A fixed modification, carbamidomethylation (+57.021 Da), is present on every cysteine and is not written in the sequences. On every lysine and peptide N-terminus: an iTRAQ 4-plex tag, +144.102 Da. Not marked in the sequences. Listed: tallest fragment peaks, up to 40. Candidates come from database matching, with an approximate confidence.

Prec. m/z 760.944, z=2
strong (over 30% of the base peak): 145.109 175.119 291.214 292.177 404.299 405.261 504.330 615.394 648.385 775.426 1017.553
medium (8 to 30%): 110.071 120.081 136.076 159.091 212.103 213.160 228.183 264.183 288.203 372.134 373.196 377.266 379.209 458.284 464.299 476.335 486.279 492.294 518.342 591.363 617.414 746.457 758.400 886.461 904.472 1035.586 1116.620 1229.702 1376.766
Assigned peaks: y(1) at 291.214; y(2) at 404.299; y(3) at 518.342; y(4) at 615.394; y(5) at 775.426; y(6) at 904.472; y(7) at 1017.553; y(8) at 1116.620; y(9) at 1229.702; b(1) at 292.177; b(2) at 405.261; b(3) at 504.330; b(4) at 617.414; b(5) at 746.457; y(5)-NH3 at 758.400; y(6)-H2O at 886.461; a(1) at 264.183; a(2) at 377.266; a(3) at 476.335; int(PN) at 212.103; int(LV) at 213.160; int(CPN) at 372.134; imm. F at 120.081; whole tag at 145.109
Sequences that fit:
- FLVLECPNLK (99%)
Modified residues: only the fixed ones; Molecular formula: C65[13C]6H117N15[15N]2O17S; Matched intensity: 71%; Bonds covered: 9 of 9; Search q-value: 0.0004; Protein match: Oligosaccharyltransferase complex subunit OSTC (Ostc, Q78XF5); Organism: Mus musculus; Neutral mass: 1519.873 Da; Peptide ends: one end was not made by the enzyme

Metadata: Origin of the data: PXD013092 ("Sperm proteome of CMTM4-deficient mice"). Sample source (organism): Mus musculus. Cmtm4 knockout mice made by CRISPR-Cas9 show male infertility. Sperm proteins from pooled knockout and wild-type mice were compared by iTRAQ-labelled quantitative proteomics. Sample conditions: material: sperm; itraq mix: Cmtm4 knockout and wild type. Proteins were proteolysed with trypsin. The peptides were measured on Q Exactive.